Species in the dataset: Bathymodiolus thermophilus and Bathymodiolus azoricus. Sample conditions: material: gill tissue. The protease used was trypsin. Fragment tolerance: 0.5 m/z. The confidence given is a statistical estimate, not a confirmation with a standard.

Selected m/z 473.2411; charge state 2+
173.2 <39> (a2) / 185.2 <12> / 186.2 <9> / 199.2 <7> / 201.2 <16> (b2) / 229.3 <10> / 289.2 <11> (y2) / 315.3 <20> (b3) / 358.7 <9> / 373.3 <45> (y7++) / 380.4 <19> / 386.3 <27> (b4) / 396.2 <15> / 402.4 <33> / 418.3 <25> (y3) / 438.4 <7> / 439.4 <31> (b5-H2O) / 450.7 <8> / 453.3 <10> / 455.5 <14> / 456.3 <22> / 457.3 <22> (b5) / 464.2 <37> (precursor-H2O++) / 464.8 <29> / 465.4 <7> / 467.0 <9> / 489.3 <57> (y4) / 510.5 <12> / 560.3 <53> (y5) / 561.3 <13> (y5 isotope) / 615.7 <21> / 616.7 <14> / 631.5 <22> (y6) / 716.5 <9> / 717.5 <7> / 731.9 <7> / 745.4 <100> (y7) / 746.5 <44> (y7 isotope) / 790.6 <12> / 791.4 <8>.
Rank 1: SINAAAENR (prob. 99%)
PTMs: none; Calculated mass: 944.4676 Da; Precursor mass error: +0.1 ppm; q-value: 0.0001; Residues whose order the peaks leave open: S1-I2, N8-R9